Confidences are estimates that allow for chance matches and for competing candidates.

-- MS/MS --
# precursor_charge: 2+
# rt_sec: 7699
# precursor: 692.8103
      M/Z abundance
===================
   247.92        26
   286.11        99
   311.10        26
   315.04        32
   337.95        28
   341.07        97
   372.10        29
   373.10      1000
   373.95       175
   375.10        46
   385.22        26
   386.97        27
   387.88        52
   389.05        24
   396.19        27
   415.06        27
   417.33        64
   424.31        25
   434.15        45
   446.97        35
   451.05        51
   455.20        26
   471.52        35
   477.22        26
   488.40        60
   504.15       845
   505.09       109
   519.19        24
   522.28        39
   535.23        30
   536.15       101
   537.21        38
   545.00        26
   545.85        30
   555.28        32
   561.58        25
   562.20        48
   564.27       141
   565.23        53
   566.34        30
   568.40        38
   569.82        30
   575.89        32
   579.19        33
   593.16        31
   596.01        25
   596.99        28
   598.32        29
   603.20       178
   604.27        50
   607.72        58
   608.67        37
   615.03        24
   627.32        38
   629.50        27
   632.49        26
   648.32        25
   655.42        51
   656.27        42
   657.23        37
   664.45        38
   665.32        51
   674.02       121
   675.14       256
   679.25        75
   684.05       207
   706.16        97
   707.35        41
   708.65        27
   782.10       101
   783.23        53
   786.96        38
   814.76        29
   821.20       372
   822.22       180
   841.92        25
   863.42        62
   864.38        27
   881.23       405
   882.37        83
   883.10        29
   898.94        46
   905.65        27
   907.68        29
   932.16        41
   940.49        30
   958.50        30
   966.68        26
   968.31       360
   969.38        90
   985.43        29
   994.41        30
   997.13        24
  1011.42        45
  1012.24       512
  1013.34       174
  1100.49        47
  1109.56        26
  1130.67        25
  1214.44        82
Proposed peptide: GIDMFDCVMPTR
ID confidence: 99%
Formula: C58H93N15O18S3; Mass error: +5.4 ppm; Share of listed intensity explained: 63%; Bond coverage: 8 of 11; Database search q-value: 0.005; Order taken from the database: G1-I2, P10-R12
Assignments:
b3+	286.11
y3+	373.10
y3+ isotope	373.95
y4+	504.15
y4+ isotope	505.09
a5+	536.15
b5+	564.27
b5+ isotope	565.23
y5+	603.20
y5+ isotope	604.27
b6+	679.25
y6+	706.16
y6+ isotope	707.35
b7+	782.10
b7+ isotope	783.23
y7+	821.20
y7+ isotope	822.22
b8+	881.23
b8+ isotope	882.37
y8+	968.31
y8+ isotope	969.38
b9+	1012.24
b9+ isotope	1013.34
y10+	1214.44

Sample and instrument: The biological material was derived from Escherichia coli. Recorded for this sample: material: cells. Protease: trypsin. Instrument used: LTQ Orbitrap Elite. Fragmentation used: CID. Fragments were measured at unit resolution, so match them within 0.5 m/z.